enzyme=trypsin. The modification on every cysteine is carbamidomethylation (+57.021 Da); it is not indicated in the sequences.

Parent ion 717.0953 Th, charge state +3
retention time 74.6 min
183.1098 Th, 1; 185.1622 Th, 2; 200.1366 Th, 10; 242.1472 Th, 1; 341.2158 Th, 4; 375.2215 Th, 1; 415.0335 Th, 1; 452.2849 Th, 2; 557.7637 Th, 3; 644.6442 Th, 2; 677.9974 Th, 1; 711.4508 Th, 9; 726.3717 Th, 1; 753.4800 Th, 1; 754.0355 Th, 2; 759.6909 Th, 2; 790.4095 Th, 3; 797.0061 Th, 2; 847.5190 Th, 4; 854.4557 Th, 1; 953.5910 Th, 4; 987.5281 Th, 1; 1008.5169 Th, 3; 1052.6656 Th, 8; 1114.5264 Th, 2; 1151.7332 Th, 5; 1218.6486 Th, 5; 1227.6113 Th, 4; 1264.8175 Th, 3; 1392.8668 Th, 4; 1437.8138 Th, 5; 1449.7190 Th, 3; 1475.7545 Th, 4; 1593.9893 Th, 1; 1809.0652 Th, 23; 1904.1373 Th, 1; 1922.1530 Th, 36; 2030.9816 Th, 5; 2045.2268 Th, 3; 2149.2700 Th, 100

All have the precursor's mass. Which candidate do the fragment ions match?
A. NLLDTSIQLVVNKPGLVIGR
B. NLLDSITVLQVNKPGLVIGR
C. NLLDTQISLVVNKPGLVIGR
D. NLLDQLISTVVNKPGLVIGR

Selected: A, NLLDTSIQLVVNKPGLVIGR. The number of matched b and y ions is 12 for A, 8 for B, 10 for C and 8 for D.

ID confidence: 0.99
Fragment matches: 200.1366 is a2, 341.2158 is b3, 711.4508 is y7, 753.4800 is y14²⁺, 797.0061 is y15²⁺, 847.5190 is y16²⁺, 953.5910 is y9, 1052.6656 is y10, 1151.7332 is y11, 1264.8175 is y12, 1392.8668 is y13, 1809.0652 is y17, 1904.1373 is y18-H2O, 1922.1530 is y18, 2149.2700 is prec